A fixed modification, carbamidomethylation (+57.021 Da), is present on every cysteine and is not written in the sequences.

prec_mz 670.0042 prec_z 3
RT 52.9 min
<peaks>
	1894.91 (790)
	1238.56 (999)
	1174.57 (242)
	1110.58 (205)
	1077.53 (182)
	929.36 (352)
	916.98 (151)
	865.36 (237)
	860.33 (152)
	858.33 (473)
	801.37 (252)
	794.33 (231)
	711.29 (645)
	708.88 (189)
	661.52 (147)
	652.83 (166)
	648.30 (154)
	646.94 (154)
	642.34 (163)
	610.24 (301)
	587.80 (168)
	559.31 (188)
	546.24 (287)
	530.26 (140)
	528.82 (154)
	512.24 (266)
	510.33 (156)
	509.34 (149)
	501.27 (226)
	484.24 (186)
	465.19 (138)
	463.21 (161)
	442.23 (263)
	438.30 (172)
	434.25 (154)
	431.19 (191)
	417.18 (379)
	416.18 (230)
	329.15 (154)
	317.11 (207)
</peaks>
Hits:
1. LSDNVLKPVIAM(+15.99)TM(+15.99)CQR (prob. 99%)
Elemental formula: C83H146N24O27S3
Precursor mass error: -2.2 ppm
Order not fixed by the main ion series: S2-L6, V9-I10, C15-R17
Ions assigned:
y3+ 463.21
y4+ 610.24
y5+ 711.29
y6+ 858.33
y7+ 929.36
y7++ 465.19
y10+ 1238.56
y16+ 1894.91
b6+ 642.34
b8++ 434.25
y4-CH4SO+ 546.24
y6-CH4SO+ 794.33
y7-CH4SO+ 865.36
y10-CH4SO+ 1174.57
b5-NH3+ 512.24
int. SDN 317.11
int. SDNV 416.18
int. DNVL 442.23

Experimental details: Peptides were produced with trypsin as the protease. Source instrument: timsTOF Pro.